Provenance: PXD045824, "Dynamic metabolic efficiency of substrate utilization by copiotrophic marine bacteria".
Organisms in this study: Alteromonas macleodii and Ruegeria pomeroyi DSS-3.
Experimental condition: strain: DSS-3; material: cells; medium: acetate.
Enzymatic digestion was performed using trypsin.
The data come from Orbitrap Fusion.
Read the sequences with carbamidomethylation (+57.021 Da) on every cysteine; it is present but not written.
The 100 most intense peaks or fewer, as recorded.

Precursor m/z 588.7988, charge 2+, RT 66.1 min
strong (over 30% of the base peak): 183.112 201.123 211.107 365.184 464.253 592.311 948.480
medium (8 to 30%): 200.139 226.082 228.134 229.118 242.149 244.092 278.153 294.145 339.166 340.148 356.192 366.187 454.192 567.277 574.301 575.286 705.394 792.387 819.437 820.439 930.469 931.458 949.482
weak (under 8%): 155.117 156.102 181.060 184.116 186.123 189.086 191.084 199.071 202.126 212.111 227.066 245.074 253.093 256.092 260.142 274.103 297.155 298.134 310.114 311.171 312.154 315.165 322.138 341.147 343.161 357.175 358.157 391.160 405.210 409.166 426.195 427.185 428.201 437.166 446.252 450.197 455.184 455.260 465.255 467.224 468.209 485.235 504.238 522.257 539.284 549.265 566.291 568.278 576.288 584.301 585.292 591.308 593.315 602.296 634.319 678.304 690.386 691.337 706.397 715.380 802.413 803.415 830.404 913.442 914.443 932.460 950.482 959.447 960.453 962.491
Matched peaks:
278.15,y2 +MK
365.18,y3 +S
464.25,y4 +V
592.31,y5 +Q
705.39,y6 +L
819.44,y7 +N
948.48,y8 +E
229.12,b2 +EV
358.16,b3 +E
585.29,b5 +NL
260.14,y2-H2O
574.30,y5-H2O
575.29,y5-NH3
802.41,y7-NH3
930.47,y8-H2O
931.46,y8-NH3
211.11,b2-H2O
340.15,b3-H2O
454.19,b4-H2O
567.28,b5-H2O
201.12,a2
200.14,NL-CO internal
226.08,EN-H2O internal
228.13,NL internal
242.15,LQ internal
244.09,EN internal
297.16,QVS-H2O internal
315.17,QVS internal
339.17,ENL-H2O internal
343.16,VEN internal
356.19,NLQ internal
357.18,ENL internal
455.26,NLQV internal
485.24,ENLQ internal
202.13,a2 isotope
212.11,b2-H2O isotope
366.19,y3 isotope
465.26,y4 isotope
568.28,b5-H2O isotope
576.29,y5-NH3 isotope
593.32,y5 isotope
706.40,y6 isotope
803.42,y7-NH3 isotope
820.44,y7 isotope
932.46,y8-NH3 isotope
949.48,y8 isotope
950.48,y8 2nd isotope
Possible peptides:
1. EVENLQVSMK, probability 99%
Calculated monoisotopic mass: 1175.5856 Da | Explained intensity: 71% | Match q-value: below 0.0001 | Protein: Inositol-1-monophosphatase (SPO3012, Q5LP40) | Protein positions: 27-36 | Protein's organism: Ruegeria pomeroyi
Probable second peptide in the scan: DTGITGPQDFK/2 at m/z 589.79, with b3 274.10, y5 634.32, y6 691.34, y7 792.39, y9 962.49